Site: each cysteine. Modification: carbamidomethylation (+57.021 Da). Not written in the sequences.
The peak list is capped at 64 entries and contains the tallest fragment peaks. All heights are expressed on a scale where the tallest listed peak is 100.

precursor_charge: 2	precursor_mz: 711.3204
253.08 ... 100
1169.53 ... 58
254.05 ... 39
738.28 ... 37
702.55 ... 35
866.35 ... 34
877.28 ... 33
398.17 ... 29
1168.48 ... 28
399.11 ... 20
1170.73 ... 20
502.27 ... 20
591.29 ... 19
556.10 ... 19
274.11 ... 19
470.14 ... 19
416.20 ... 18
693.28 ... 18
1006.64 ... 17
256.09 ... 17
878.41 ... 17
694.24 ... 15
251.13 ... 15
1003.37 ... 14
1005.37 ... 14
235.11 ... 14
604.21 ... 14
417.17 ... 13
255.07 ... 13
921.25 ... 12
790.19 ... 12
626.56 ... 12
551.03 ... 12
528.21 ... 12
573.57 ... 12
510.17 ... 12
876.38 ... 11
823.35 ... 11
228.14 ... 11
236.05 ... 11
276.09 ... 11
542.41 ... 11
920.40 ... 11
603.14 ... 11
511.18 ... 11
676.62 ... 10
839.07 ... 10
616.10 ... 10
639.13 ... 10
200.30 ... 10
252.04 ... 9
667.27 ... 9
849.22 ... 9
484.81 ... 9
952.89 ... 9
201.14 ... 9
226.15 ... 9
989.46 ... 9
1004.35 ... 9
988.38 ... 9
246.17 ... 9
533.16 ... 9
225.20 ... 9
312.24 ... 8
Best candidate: [+42.0106]-MMNHQFSSLER (confidence 99%)
Molecular formula: C59H92N18O19S2 | Theoretical neutral mass: 1420.6228 Da | Mass error: +2.5 ppm | Backbone bonds with an ion: 5 of 10 | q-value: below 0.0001 | Organism: Bacillus subtilis | Precursor neutral mass: 1420.626 Da
Assignments:
253.08 ... 100 none
1169.53 ... 58 none
254.05 ... 39 none
738.28 ... 37 y6
702.55 ... 35 precursor-H2O²⁺
866.35 ... 34 y7
877.28 ... 33 none
398.17 ... 29 none
1168.48 ... 28 none
399.11 ... 20 none
1170.73 ... 20 none
502.27 ... 20 y8²⁺
591.29 ... 19 y5
556.10 ... 19 b4
274.11 ... 19 none
470.14 ... 19 none
416.20 ... 18 none
693.28 ... 18 none
1006.64 ... 17 none
256.09 ... 17 none
878.41 ... 17 none
694.24 ... 15 none
251.13 ... 15 none
1003.37 ... 14 y8
1005.37 ... 14 b8
235.11 ... 14 none
604.21 ... 14 none
417.17 ... 13 y3
255.07 ... 13 none
921.25 ... 12 none
790.19 ... 12 none
626.56 ... 12 none
551.03 ... 12 none
528.21 ... 12 a4
573.57 ... 12 none
510.17 ... 12 none
876.38 ... 11 none
823.35 ... 11 none
228.14 ... 11 none
236.05 ... 11 none
276.09 ... 11 none
542.41 ... 11 none
920.40 ... 11 none
603.14 ... 11 none
511.18 ... 11 none
676.62 ... 10 none
839.07 ... 10 none
616.10 ... 10 none
639.13 ... 10 none
200.30 ... 10 none
252.04 ... 9 none
667.27 ... 9 none
849.22 ... 9 none
484.81 ... 9 none
952.89 ... 9 none
201.14 ... 9 none
226.15 ... 9 none
989.46 ... 9 none
1004.35 ... 9 y8+i
988.38 ... 9 b8-NH3
246.17 ... 9 none
533.16 ... 9 none
225.20 ... 9 none
312.24 ... 8 none

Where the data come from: Organism of origin: Bacillus subtilis subsp. subtilis NCIB 3610 = ATCC 6051 = DSM 10. Conditions of this sample: strain: NCIB 3610; material: pellicle biofilm cells; time: 28 h. The proteins underwent trypsin digestion. The peptide ions were fragmented by HCD. MS2 resolution: low (0.5 m/z tolerance).